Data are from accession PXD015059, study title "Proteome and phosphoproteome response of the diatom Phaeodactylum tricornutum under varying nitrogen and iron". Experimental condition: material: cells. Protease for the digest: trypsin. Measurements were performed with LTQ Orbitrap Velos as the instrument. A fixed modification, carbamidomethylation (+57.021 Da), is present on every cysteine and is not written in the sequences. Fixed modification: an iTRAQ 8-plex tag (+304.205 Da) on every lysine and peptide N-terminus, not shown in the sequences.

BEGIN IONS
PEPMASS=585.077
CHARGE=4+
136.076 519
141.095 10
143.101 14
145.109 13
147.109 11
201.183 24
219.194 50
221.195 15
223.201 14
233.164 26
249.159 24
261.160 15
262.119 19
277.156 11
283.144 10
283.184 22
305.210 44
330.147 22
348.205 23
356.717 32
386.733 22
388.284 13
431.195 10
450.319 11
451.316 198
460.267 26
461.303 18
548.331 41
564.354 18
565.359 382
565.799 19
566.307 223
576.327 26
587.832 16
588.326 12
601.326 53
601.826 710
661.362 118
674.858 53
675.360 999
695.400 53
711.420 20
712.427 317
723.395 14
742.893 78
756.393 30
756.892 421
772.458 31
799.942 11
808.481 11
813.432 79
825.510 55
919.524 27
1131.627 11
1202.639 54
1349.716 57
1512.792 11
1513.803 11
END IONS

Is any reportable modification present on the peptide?
Modifications to report: none.

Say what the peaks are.
- y(1), 451.316
- y(2), 565.359
- y(2)(2+), 283.184
- y(3), 712.427
- y(3)(2+), 356.717
- y(4), 825.510
- y(8)(2+), 661.362
- b(4), 772.458
- b(4)(2+), 386.733
- b(5), 919.524
- b(5)(2+), 460.267
- b(7)(2+), 566.307
- b(8), 1202.639
- b(8)(2+), 601.826
- b(9), 1349.716
- b(9)(2+), 675.360
- b(10)(2+), 756.892
- b(11)(2+), 813.432
- y(2)-NH3, 548.331
- y(3)-NH3, 695.400
- y(3)-NH3(2+), 348.205
- y(4)-NH3, 808.481
- internal-LF-CO, 233.164
- internal-YL-CO, 249.159
- internal-LF, 261.160
- internal-FN, 262.119
- internal-YL, 277.156
- imm(Y), 136.076
- tag ion, 305.210

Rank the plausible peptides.
#1 RVPDFPDAFYLFNK	0.99

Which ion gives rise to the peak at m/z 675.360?
The ion b(9)(2+) gives the peak at m/z 675.360; it corresponds to the first 9 residues (RVPDFPDAF), charge 2+.

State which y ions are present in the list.
y1, y2, y3, y4 and y8.

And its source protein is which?
Cytochrome c oxidase subunit 1 (cox1, F1DGN0), residues 452 to 465.